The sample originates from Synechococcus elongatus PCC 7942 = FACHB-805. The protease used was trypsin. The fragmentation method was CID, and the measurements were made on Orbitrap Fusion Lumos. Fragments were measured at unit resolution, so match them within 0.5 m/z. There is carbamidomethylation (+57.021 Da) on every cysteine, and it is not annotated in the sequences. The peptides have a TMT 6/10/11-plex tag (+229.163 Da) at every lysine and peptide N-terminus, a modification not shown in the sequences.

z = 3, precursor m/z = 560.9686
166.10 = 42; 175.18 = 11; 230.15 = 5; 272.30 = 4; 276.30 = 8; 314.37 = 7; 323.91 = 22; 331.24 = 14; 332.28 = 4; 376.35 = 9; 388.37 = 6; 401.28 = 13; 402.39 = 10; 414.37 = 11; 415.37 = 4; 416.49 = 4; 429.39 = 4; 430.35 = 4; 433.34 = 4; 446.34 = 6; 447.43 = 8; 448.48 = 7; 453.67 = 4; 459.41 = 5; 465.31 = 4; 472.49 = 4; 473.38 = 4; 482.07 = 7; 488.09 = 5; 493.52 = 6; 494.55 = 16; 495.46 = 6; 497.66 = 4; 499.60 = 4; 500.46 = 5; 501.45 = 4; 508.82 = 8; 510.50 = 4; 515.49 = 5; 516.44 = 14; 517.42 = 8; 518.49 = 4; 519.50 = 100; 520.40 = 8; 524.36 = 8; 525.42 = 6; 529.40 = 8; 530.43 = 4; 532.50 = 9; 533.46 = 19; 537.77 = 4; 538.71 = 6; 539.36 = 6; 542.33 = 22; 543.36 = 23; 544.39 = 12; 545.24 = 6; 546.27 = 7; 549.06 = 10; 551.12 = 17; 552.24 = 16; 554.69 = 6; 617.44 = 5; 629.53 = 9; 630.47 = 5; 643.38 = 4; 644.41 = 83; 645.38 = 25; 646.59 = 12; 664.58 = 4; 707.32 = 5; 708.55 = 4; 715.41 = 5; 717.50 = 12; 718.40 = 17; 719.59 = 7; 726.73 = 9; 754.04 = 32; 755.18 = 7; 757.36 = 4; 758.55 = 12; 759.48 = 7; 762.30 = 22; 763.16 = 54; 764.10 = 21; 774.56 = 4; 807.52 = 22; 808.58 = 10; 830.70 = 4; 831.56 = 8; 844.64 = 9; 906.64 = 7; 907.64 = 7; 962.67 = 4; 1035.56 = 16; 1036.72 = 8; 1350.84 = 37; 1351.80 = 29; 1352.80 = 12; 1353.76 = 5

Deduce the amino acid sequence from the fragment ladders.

Precursor neutral mass is 1679.884 Da (m/z 560.9686, charge state 3+).

Start at 19.018 (water plus a proton) and follow the y series from the C-terminus:
y1 175.18: +156.16 = R
y2 331.24: +156.06 = R
y3 446.34: +115.10 = D
y4 533.46: +87.12 = S
Subtracting the last y ion from MH+: 1147.43 = residues not identified by this step

b series | from N-terminus | start H+ (1.007):
b2 529.40: +528.39 = possibly L/I + W, after taking off the terminal +229.16
b3 644.41: +115.01 = D
b4 807.52: +163.11 = Y
b5 906.64: +99.12 = V
b6 1035.56: +128.92 = E
b? 1350.84: +315.28 = possibly E + W
The whole peptide (MH+ - H2O) lies 312.04 above the last b ion, matching a mass that would fit R + R

From b 1035.56, y 533.46 and the neutral mass: 112.88 = L/I

Result: (528.39 Da)DYVELSDRR, incomplete where a mass is shown. L stands for leucine or isoleucine, which have the same mass.

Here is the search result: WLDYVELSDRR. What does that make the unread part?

(tmt)-WL weighs 528.326, for the gap of 528.39.
Calculated mass 1679.883 Da; observed 1679.884 Da.

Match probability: 99%
Annotated peaks:
  175.18 y(1)
  331.24 y(2)
  166.10 y(2)++
  446.34 y(3)
  533.46 y(4)
  323.91 y(5)++
  519.50 y(8)++
  529.40 b(2)
  644.41 b(3)
  807.52 b(4)
  906.64 b(5)
  1035.56 b(6)
  1350.84 b(9)
  754.04 b(10)++
  645.38 b(3) M+1
  808.58 b(4) M+1
  1036.72 b(6) M+1
  1351.80 b(9) M+1